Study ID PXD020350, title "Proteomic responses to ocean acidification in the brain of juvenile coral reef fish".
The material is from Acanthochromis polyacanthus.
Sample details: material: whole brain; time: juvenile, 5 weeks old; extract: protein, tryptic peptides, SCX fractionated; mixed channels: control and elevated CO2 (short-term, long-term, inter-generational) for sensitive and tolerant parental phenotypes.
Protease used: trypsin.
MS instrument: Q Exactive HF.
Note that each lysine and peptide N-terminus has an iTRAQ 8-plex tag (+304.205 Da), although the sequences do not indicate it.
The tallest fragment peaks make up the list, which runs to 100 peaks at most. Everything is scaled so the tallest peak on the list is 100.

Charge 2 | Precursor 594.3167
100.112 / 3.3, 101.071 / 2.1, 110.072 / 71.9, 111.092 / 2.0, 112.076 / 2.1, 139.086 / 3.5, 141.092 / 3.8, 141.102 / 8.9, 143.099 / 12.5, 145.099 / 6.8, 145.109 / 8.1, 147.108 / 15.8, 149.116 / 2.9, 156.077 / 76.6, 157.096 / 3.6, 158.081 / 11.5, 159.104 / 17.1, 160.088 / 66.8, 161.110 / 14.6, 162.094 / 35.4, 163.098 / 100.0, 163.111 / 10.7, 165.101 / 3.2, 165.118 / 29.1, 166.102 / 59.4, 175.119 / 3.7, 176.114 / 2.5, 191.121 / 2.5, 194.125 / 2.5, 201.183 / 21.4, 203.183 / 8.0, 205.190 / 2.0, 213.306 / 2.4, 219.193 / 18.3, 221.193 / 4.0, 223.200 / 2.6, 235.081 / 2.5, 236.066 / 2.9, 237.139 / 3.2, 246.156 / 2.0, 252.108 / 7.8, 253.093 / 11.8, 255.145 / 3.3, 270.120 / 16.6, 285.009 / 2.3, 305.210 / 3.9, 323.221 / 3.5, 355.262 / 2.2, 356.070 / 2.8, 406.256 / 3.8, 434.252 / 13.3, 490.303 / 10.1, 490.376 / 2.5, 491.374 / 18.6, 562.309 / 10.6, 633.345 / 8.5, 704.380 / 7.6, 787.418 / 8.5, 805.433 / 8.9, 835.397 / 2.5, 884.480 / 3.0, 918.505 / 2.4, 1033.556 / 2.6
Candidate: EQAATLNH, very high
Precursor error: -5.1 ppm; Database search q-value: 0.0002; From protein: Mitochondrial proton/calcium exchanger protein (A0A3Q1FHZ0); Position in protein: 753-760; Residues the ladder does not order: none
Explained peaks: y1 = 156.077 | y2 = 270.120 | b1 = 434.252 | b2 = 562.309 | b3 = 633.345 | b4 = 704.380 | b5 = 805.433 | b6 = 918.505 | y2-18 = 252.108 | y2-17 = 253.093 | b5-18 = 787.418 | a1 = 406.256 | Q immonium = 101.071 | H immonium = 110.072 | intact tag = 305.210